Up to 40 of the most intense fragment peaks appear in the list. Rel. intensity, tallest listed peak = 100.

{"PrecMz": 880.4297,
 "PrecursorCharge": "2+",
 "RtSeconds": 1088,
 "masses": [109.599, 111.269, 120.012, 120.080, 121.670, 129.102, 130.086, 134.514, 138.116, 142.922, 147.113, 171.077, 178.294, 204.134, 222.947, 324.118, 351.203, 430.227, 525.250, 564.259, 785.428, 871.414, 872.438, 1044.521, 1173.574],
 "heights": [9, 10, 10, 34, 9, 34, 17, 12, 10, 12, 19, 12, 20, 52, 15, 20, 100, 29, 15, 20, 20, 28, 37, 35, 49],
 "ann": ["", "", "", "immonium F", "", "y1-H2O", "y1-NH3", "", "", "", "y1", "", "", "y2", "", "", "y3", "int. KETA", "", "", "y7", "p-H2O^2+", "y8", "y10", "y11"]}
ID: TDQNKETASTSFVFGK (confidence 0.90)
Modifications: none; Molecular formula: C76H118N20O28; Mass error: +1.4 ppm; Intensity explained: 72%; Bonds covered: 7 of 15; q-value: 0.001

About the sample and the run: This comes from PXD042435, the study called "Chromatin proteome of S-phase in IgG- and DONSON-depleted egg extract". In terms of species, the sample is from Xenopus laevis. The sample: material: egg extract replicating chromatin; fraction: band 04. Protease: trypsin. The instrument was Orbitrap Fusion Lumos.